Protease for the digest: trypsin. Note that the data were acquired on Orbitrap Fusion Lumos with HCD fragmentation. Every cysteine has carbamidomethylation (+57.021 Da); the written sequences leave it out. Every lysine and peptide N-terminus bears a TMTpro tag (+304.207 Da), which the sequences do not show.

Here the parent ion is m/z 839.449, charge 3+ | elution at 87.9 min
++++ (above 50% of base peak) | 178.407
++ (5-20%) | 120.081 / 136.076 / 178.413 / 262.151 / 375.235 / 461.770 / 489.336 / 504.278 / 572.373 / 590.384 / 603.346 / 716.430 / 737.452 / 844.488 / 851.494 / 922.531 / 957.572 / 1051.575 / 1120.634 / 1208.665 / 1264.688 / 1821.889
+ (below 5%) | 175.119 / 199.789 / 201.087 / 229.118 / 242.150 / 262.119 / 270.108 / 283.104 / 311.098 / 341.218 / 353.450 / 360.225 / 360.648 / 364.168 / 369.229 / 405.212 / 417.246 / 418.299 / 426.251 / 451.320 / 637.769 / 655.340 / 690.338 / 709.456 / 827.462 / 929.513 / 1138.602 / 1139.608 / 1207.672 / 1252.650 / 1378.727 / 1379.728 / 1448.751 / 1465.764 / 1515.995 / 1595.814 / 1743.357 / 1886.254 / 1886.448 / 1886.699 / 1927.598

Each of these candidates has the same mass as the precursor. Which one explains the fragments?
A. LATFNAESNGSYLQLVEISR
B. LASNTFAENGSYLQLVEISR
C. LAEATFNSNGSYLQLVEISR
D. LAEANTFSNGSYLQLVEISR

LATFNAESNGSYLQLVEISR, choice A. In terms of matched b and y ions, the counts are 22 for A, 16 for B, 18 for C and 18 for D.

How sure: 0.99
Peak assignments:
| m/z | ion |
|---|---|
| 957.572 | y8 |
| 590.384 | b3 |
| 844.488 | y7 |
| 489.336 | b2 |
| 851.494 | b5 |
| 1051.575 | b7 |
| 737.452 | b4 |
| 504.278 | y4 |
| 1264.688 | y11 |
| 120.081 | F immonium |
| 1120.634 | y9 |
| 603.346 | y5 |
| 136.076 | Y immonium |
| 716.430 | y6 |
| 262.151 | y2 |
| 572.373 | b3-18 |
| 375.235 | y3 |
| 922.531 | b6 |
| 1465.764 | y13 |
| 1379.728 | y12 isotope |
| 418.299 | b1 |
| 1378.727 | y12 |
| 262.119 | int FN |
| 1207.672 | y10 |
| 827.462 | y7-17 |
| 175.119 | y1 |
| 1139.608 | b8 isotope |
| 1138.602 | b8 |
| 341.218 | int QLV |
| 405.212 | int YLQ |
| 229.118 | int VE |
| 1252.650 | b9 |
| 709.456 | a4 |
| 201.087 | int AE |
| 242.150 | int LQ |